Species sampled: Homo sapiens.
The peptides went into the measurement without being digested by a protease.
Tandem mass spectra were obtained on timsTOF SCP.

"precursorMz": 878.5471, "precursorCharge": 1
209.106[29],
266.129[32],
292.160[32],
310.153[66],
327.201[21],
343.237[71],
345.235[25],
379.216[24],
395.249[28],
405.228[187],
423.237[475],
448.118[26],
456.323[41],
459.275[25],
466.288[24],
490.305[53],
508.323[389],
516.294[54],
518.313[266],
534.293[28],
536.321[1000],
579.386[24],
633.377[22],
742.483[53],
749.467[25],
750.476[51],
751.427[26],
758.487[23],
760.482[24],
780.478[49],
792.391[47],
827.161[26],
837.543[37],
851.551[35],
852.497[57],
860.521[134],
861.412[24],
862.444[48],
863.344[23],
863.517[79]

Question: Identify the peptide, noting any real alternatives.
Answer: HATIIPKV [99%]

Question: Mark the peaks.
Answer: 343.237 y3, 456.323 y4, 209.106 b2, 310.153 b3, 423.237 b4, 536.321 b5, 633.377 b6, 405.228 b4-18, 518.313 b5-18, 395.249 a4, 508.323 a5